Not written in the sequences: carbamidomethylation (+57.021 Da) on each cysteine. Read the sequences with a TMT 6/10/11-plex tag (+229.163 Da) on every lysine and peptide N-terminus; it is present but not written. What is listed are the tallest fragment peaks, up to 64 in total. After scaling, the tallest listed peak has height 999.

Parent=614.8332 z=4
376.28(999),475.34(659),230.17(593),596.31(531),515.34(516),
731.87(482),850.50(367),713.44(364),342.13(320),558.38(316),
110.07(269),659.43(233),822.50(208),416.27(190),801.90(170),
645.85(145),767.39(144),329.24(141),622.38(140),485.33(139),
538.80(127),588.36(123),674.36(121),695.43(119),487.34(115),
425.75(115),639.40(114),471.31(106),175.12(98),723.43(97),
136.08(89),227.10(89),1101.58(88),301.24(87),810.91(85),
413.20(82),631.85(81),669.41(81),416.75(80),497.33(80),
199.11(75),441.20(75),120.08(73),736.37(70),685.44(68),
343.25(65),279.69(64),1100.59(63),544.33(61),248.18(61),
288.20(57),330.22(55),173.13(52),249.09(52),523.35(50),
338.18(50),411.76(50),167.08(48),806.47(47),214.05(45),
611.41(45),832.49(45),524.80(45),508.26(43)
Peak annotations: imm(H) = 110.07 | internal PT = 199.11 | internal PE = 227.10 | intact tag = 230.17 | internal TM[Oxidation] = 249.09 | a1+ = 301.24 | b1+ = 329.24 | internal PED = 342.13 | y1+ = 376.28 | b2+ = 416.27 | b6-H2O++ = 416.75 | b6++ = 425.75 | internal PEDV = 441.20 | y2+ = 475.34 | a3+ = 487.34 | b3-H2O+ = 497.33 | b3+ = 515.34 | b8++ = 538.80 | y3-CH4SO+ = 558.38 | b9++ = 596.31 | y3+ = 622.38 | b10++ = 645.85 | y4-CH4SO+ = 659.43 | b11++ = 674.36 | a5+ = 685.44 | b5-H2O+ = 695.43 | b5+ = 713.44 | y4+ = 723.43 | b12++ = 731.87 | b13++ = 767.39 | b14-H2O++ = 801.90 | b14++ = 810.91 | a6+ = 822.50 | b6-H2O+ = 832.49 | b6+ = 850.50
ID: VSVPTHPEDVGDASLTM[Oxidation]VK
Assignment confidence: 99%
Modified residues: oxidation on M17; Formula: C101[13C]8H180N24[15N]2O35S; Intensity explained: 80%; Bond coverage: 16 of 18; Residues whose order the peaks leave open: P4-T5, P7-E8

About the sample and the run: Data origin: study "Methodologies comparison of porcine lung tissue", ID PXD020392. The sample was obtained from Sus scrofa domesticus. The sample: material: lung tissue; tmt mix: control and hydrogen sulfide inhalation lung samples; fraction: fraction 4. The digesting enzyme was trypsin. These are HCD spectra acquired on Orbitrap Fusion Lumos.